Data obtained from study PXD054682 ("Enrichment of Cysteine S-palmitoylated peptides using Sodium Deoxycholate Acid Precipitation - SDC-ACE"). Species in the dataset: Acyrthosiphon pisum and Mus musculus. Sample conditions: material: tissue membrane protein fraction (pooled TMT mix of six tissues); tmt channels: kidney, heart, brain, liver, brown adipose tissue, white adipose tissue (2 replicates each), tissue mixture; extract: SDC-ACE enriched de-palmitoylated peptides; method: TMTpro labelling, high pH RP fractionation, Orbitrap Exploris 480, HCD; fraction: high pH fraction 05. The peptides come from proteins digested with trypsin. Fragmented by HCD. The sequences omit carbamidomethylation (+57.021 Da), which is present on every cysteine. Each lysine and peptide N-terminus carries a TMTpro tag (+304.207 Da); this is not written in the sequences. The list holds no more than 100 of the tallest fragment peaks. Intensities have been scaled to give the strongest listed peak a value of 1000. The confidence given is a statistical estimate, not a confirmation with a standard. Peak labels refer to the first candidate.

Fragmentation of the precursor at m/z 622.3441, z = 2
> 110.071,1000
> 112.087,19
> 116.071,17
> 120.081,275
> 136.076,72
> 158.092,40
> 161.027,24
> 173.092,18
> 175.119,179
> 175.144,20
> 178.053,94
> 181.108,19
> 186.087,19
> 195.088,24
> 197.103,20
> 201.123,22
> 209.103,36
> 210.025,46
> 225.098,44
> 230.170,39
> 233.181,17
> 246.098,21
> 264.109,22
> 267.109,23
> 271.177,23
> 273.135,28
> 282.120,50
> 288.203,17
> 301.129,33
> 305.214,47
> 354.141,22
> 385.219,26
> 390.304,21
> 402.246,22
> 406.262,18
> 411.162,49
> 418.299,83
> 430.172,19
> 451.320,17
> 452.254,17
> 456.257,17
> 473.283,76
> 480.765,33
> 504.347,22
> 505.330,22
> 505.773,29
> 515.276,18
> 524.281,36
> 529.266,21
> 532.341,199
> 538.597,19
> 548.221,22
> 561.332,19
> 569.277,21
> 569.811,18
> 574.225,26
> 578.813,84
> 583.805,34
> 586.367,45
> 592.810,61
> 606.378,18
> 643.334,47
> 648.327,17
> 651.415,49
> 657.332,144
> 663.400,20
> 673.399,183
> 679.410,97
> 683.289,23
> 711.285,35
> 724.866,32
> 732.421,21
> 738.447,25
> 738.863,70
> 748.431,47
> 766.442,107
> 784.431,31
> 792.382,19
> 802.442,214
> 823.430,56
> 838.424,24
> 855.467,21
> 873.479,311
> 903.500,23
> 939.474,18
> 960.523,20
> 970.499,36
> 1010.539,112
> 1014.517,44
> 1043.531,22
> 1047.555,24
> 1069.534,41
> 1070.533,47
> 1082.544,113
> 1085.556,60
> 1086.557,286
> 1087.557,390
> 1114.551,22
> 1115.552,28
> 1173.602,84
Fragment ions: 112.087 (imm(R-NH3)), 120.081 (imm(F)), 158.092 (y1-NH3+), 175.119 (y1+), 305.214 (cleaved tag), 406.262 (b1+), 505.330 (b2+), 606.378 (b3+), 663.400 (b4+), 823.430 (b5+), 838.424 (y7+), 970.499 (b6+)
Proposed peptide: TVTGCFVR - 0.90
Mods: only the fixed ones; Formula: C48[13C]7H91N13[15N]2O15S; Calculated monoisotopic mass: 1242.6715 Da; Precursor error: +1.7 ppm; Intensity explained: 12%
Probable co-eluting peptide: LNFSHGSHEYHAESIANIR, 4+, precursor 622.32. Ions: 288.203 (y2+), 402.246 (y3+), 473.283 (y4+), 532.341 (b2+), 586.367 (y5+), 673.399 (y6+), 679.410 (b3+), 766.442 (b4+), 802.442 (y7+), 873.479 (y8+), 903.500 (b5+), 960.523 (b6+), 1010.539 (y9+), 1047.555 (b7+), 1173.602 (y10+)